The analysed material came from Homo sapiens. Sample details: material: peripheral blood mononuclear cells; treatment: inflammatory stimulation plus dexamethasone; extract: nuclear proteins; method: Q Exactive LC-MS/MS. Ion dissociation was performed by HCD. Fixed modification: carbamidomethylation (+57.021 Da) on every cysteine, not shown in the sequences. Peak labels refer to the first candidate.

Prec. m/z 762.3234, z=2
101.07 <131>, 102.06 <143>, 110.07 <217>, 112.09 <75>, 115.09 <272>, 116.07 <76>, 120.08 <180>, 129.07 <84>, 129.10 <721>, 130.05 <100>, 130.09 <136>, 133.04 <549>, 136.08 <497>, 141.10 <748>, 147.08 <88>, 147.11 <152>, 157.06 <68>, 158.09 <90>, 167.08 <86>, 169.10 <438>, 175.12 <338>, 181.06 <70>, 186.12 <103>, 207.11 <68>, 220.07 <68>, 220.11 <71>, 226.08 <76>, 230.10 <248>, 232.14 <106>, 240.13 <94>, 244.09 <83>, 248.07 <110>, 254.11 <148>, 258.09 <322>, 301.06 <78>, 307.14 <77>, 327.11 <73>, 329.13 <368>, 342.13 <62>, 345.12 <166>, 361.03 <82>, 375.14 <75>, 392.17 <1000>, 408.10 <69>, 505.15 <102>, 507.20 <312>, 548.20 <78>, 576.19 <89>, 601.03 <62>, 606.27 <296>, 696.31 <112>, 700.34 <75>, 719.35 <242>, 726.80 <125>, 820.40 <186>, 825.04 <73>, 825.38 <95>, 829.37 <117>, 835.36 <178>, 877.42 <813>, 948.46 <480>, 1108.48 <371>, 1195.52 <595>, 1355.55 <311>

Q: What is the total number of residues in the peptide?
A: Residues: 14.

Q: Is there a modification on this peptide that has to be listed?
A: Modifications to report: none.

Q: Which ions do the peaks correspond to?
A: 175.12 (y1) | 232.14 (y2) | 392.17 (y3) | 507.20 (y4) | 606.27 (y5) | 719.35 (y6) | 820.40 (y7) | 877.42 (y8) | 948.46 (y9) | 1108.48 (y10) | 1195.52 (y11) | 1355.55 (y12) | 726.80 (y13++) | 169.10 (b2) | 329.13 (b3) | 576.19 (b5) | 158.09 (y1-NH3) | 375.14 (y3-NH3) | 141.10 (a2) | 548.20 (a5) | 101.07 (AG-CO internal) | 129.07 (AG internal) | 220.07 (CS-CO internal) | 230.10 (PC-CO internal) | 248.07 (CS internal) | 258.09 (PC internal) | 327.11 (PCS-H2O internal) | 345.12 (PCS internal) | 408.10 (CSC internal) | 505.15 (PCSC internal) | 112.09 (R-NH3 immonium) | 133.04 (C(cam) immonium)

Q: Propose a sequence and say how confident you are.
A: APCSCAGTLVDCGR (confident, 99%)

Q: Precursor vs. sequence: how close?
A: m/z calculated: 762.3236. Resulting error: -0.3 ppm.

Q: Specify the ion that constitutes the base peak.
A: m/z 392.17 is identified as y3, representing the last 3 residues (CGR), charge 1+.

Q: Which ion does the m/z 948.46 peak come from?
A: m/z 948.46 is assigned as y9, that is, the last 9 residues (AGTLVDCGR), charge 1+.